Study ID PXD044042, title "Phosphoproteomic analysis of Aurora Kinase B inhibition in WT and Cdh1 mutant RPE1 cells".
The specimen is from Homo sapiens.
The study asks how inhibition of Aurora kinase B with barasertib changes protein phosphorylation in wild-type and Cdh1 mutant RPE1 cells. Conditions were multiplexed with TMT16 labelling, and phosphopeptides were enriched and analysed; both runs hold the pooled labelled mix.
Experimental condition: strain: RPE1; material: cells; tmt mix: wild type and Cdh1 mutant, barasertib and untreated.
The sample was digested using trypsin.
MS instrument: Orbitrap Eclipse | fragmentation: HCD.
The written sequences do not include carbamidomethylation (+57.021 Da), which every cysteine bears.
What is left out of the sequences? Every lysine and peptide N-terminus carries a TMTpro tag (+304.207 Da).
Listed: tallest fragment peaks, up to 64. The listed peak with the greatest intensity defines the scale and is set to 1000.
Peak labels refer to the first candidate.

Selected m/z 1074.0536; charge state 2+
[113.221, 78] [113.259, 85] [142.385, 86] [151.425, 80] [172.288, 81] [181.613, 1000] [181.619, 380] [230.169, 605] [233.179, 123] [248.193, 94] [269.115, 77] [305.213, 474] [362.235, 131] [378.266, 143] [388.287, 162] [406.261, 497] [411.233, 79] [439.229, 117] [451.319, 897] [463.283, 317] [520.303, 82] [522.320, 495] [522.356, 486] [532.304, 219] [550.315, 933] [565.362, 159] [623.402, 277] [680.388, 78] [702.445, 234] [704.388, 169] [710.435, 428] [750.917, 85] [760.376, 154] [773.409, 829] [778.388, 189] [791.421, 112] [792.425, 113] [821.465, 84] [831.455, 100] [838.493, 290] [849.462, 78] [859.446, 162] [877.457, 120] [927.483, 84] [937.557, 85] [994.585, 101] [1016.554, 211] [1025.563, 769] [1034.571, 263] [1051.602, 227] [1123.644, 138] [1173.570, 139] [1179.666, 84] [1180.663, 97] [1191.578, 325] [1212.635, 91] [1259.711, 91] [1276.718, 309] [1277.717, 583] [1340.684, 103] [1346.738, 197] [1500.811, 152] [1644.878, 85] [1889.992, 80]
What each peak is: 451.319 y1, 522.356 y2, 623.402 y3, 710.435 y4, 838.493 y5, 937.557 y6, 994.585 y7, 1051.602 y8, 1179.666 y10, 1276.718 y11, 406.261 b1, 463.283 b2, 550.315 b3, 704.388 b5, 821.465 y5-NH3, 1034.571 y8-NH3, 532.304 b3-H2O, 773.409 b6-H3PO4, 927.483 b8-H3PO4, 378.266 a1, 522.320 a3, 439.229 int. PGAGGV, 305.213 cleaved tag, 1180.663 y10 isotope
Call: TGSPGS(ph)PGAGGVQSTAK (prob. 99%)
Modified residues: phosphorylation on S6
Monoisotopic mass: 2146.0917 Da
Backbone bonds with an ion: 14 of 16
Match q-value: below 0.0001
Protein match: Cytoplasmic dynein 1 light intermediate chain 2 (DYNC1LI2, O43237)
Protein positions: 441-457
Residues the ladder does not order: P4-G5, G8-A9